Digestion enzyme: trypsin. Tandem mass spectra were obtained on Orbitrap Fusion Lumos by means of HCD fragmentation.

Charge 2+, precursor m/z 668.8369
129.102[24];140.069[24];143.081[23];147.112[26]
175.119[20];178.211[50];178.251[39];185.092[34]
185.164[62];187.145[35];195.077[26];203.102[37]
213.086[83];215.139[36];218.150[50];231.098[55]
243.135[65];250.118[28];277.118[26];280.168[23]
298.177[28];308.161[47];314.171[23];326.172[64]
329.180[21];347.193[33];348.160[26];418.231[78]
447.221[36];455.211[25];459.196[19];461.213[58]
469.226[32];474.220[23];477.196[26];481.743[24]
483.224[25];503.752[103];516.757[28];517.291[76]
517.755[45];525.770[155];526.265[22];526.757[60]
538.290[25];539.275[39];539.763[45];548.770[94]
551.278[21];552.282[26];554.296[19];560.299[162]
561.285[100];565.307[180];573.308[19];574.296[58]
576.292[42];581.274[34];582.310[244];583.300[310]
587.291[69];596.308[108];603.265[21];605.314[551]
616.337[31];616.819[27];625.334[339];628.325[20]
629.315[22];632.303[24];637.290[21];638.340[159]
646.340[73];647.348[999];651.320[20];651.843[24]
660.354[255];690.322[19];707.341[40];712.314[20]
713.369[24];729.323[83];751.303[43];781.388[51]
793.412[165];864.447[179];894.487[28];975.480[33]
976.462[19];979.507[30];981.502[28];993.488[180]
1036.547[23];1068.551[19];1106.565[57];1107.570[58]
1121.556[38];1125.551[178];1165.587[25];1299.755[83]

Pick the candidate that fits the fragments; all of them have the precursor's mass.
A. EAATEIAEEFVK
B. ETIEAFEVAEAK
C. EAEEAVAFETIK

Chosen: B (ETIEAFEVAEAK). Ion types: b and y; matched: 2 for A, 10 for B and 1 for C.

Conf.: high, 99%
Annotation: 993.488 = y9+; 864.447 = y8+; 793.412 = y7+; 213.086 = b2-H2O+; 418.231 = y4+; 646.340 = y6+; 326.172 = b3-H2O+; 1107.570 = y10+ isotope; 1106.565 = y10+; 231.098 = b2+; 218.150 = y2+; 203.102 = a2+; 347.193 = y3+; 975.480 = y9-H2O+; 147.112 = y1+; 455.211 = b4-H2O+; 129.102 = y1-H2O+; 629.315 = y6-NH3+; 329.180 = y3-H2O+; 628.325 = y6-H2O+; 976.462 = y9-NH3+